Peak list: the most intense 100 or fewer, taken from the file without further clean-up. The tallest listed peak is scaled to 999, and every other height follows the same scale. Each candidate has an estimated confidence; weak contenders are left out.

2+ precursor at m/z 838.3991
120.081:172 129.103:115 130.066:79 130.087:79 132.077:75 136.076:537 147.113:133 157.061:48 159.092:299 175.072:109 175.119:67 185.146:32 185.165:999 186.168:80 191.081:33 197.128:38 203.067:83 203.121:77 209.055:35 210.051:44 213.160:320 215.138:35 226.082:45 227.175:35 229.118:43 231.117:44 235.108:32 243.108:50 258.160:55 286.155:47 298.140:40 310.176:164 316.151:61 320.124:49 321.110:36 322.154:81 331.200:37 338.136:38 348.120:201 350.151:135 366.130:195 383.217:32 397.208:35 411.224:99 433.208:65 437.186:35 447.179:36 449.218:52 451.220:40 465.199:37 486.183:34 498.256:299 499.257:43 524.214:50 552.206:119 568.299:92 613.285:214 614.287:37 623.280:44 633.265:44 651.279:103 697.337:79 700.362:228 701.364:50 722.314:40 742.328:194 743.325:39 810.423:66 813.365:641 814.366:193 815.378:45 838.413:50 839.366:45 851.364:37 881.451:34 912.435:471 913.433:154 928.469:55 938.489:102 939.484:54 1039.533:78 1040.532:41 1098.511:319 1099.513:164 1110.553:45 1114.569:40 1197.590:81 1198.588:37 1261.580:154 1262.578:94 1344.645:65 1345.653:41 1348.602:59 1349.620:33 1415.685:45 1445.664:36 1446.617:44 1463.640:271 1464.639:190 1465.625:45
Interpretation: VLN(+0.98)SYWVAEDSTYK [99%]
Formula: C77H110N16O26
Intensity explained: 70%
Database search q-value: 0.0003
Source protein: Large ribosomal subunit protein eL15 (rpl-15, P91374)
Observed mass: 1674.784 Da
Labelled peaks: 129.103 [y1-H2O], 130.087 [y1-NH3], 136.076 [imm. Y], 147.113 [y1], 159.092 [imm. W], 175.072 [int. N(+0.98)S-CO], 185.165 [a2], 186.168 [a2 iso1], 203.067 [int. N(+0.98)S], 213.160 [b2], 229.118 [int. LN(+0.98)], 258.160 [int. WV-CO], 286.155 [int. WV], 298.140 [int. LN(+0.98)S-H2O], 310.176 [y2], 316.151 [int. LN(+0.98)S], 322.154 [int. YW-CO], 348.120 [int. N(+0.98)SY-H2O], 350.151 [int. YW], 366.130 [int. N(+0.98)SY], 397.208 [b4-H2O], 411.224 [y3], 449.218 [int. YWV], 498.256 [y4], 499.257 [y4 iso1], 552.206 [int. N(+0.98)SYW], 613.285 [y5], 614.287 [y5 iso1], 742.328 [y6], 813.365 [y7], 814.366 [y7 iso1], 912.435 [y8], 913.433 [y8 iso1], 1098.511 [y9], 1099.513 [y9 iso1], 1261.580 [y10], 1262.578 [y10 iso1], 1348.602 [y11], 1446.617 [y12-NH3], 1463.640 [y12], 1464.639 [y12 iso1]

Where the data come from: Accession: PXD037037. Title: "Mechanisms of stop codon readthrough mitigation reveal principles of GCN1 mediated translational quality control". The study covers Caenorhabditis elegans and Homo sapiens. Protein cleavage by trypsin. These are HCD spectra acquired on Q Exactive HF.